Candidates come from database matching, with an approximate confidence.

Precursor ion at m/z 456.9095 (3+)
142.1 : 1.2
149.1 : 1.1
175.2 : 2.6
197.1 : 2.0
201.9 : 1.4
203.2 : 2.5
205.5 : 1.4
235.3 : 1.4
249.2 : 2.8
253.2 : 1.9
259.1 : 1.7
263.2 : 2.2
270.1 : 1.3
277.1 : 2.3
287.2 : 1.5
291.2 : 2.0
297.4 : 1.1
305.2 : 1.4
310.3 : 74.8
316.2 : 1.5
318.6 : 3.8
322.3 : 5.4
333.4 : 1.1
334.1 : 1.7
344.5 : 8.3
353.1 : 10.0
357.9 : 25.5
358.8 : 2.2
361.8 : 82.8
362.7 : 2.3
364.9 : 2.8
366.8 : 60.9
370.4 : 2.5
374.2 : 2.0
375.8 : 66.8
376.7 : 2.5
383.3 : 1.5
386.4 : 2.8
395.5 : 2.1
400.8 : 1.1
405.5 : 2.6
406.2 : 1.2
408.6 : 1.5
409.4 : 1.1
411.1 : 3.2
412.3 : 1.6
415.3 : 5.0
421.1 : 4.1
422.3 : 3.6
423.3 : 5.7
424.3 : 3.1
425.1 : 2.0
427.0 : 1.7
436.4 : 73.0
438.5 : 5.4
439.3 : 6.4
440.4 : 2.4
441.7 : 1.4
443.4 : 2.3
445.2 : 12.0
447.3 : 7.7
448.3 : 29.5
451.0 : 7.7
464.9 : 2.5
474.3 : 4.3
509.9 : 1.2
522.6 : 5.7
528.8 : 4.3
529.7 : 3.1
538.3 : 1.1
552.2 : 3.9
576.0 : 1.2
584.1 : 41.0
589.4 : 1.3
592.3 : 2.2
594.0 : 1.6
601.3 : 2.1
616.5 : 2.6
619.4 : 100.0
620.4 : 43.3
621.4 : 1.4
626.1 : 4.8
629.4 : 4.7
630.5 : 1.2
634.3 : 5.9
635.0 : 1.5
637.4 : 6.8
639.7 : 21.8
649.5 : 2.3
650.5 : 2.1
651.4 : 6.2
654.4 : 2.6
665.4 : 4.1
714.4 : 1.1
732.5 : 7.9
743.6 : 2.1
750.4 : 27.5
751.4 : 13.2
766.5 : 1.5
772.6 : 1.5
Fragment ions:
mz,ion
619.4,y5+
310.3,y5++
375.8,b6++
366.8,y6++
620.4,y5+ M+1
584.1,y9++
448.3,y7++
750.4,b6+
357.9,y6-H2O++
751.4,b6+ M+1
732.5,y6+
637.4,b5+
423.3,y3+
474.3,b4+
175.2,a2+
203.2,b2+
ID: TTDRYLPVFEK (99%)
Elemental formula: C63H97N15O19; Monoisotopic mass: 1367.7085 Da; Intensity explained: 56%; Bonds covered: 5 of 10; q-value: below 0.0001

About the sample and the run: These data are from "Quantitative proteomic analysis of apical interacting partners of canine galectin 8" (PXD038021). The sample derives from Canis lupus familiaris. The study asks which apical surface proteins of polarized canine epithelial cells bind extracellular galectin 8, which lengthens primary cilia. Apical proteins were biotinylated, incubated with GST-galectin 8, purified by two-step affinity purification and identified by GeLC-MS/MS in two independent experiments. Sample conditions: treatment: GST-galectin 8 pull-down; extract: apical biotinylation and two-step affinity purification. Proteolysis was carried out with trypsin. The spectra come from LTQ Orbitrap Elite, and fragmentation was by CID. Low-resolution MS/MS; allow 0.5 m/z on fragment masses.